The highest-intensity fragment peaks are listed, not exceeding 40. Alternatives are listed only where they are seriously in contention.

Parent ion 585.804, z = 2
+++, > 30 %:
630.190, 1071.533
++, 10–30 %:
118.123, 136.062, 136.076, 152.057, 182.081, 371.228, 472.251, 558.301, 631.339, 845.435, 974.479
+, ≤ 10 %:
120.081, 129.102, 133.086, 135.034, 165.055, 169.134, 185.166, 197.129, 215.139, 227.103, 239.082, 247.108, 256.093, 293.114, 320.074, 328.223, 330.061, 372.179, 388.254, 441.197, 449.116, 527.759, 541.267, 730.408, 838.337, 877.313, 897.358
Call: VPEDVGKADQL
Reliability: almost certain, 99%
PTMs: none
Intensity explained: 38%
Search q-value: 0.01
Taxon: Homo sapiens
Stretches of unproven order: G6-L11
Fragment ions:
* 1071.533 = y10
* 974.479 = y9
* 845.435 = y8
* 631.339 = y6
* 441.197 = b4
* 169.134 = a2
* 527.759 = y10-NH3²⁺
* 197.129 = b2
* 730.408 = y7

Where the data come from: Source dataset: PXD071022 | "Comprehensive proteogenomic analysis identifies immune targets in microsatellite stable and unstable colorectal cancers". The material is from Homo sapiens. The sample: material: primary tumor tissue (rectum); clinical group: rectum adenocarcinoma; extract: HLA class I peptides (W6/32 immunoprecipitation). The peptides were measured without protease digestion. Source instrument: Orbitrap Ascend.